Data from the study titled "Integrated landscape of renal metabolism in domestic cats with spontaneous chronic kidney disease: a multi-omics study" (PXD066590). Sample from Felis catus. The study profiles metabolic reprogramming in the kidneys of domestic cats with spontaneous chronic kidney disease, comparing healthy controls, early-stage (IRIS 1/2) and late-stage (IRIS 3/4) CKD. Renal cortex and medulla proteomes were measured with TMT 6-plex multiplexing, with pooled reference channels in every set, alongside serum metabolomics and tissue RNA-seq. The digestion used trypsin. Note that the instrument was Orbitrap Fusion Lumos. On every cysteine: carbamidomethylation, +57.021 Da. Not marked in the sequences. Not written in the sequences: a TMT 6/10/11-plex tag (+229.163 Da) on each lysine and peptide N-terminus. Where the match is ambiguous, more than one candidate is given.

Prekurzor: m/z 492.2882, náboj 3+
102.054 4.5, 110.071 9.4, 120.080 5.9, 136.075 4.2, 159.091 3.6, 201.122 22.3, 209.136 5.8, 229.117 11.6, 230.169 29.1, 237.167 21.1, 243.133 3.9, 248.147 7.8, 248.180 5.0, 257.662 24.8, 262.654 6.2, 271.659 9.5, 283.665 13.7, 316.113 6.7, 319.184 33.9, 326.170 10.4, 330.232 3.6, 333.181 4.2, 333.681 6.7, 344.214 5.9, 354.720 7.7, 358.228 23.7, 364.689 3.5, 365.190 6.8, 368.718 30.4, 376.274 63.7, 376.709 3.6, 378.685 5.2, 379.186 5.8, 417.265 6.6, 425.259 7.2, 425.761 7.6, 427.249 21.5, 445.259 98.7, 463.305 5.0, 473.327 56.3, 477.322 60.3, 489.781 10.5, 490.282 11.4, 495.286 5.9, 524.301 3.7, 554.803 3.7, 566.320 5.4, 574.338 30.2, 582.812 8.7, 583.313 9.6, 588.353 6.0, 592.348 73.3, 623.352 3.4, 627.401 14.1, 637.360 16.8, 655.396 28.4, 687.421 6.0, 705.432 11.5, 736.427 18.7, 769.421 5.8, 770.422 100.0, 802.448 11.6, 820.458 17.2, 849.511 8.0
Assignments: y1 +K 376.274; y2 +T 477.322; y3 +D 592.348; y4 +I 705.432; y5 +D 820.458; b1 +Q 358.228; b2 +S 445.259; b4 +PI 655.396; b5 +D 770.422; y3-H2O 574.338; y4-H2O 687.421; y4-H2O++ 344.214; y5-H2O 802.448; b2-H2O 427.249; b3-H2O 524.301; a1 330.232; a2 417.265; a4 627.401; int. ID-CO 201.122; int. ID 229.117; int. PID 326.170; intact tag 230.169
Candidates:
  QSPIDIDTK (0.99)
Mods: only the fixed ones; Elemental formula: C59[13C]8H113N13[15N]2O21; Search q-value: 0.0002; Source protein: Carbonic anhydrase (CA2, A0ABI7XXQ5); Protein's organism: Felis catus; Observed mass: 1473.843 Da; Stretches of unproven order: P3-I4